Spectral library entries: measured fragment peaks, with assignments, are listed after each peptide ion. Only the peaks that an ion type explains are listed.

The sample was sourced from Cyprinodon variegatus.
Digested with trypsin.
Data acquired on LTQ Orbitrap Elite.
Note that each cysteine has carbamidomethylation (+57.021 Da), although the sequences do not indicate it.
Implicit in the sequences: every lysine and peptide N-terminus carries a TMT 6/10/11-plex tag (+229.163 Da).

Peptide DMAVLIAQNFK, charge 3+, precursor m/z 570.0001
120.081	6	immonium F
230.170	24	whole tag
376.276	36	y1
476.238	17	b2
519.276	6	a3
523.346	14	y2
547.275	70	b3
618.349	17	a4
637.388	23	y3
646.343	100	b4
759.427	50	b5
872.510	9	b6
Est. probability: 0.99

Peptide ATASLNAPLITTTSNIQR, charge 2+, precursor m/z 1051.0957
158.093	11	y1-17
175.119	41	y1
230.170	78	whole tag
273.212	31	a1
286.151	8	y2-17
301.207	57	b1
303.178	12	y2
374.261	21	a2
402.255	73	b2
473.292	45	b3
513.278	21	y4-17
532.328	26	a4
560.324	86	b4
617.336	23	y5
673.408	56	b5
759.454	11	a6
787.451	100	b6
858.491	61	b7
920.474	23	y8
1243.697	60	y11
Est. probability: 0.99

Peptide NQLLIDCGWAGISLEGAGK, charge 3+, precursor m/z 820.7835
159.091	97	immonium W
218.059	7	internal CG
230.170	43	whole tag
376.275	24	y1
433.296	28	y2
472.271	48	b2
504.334	17	y3
557.359	20	a3
561.356	52	y4
585.355	43	b3
690.398	32	y5
698.440	100	b4
811.524	35	b5
890.509	43	y7
926.548	35	b6
1086.577	22	b7
1143.600	67	b8
Est. probability: 0.99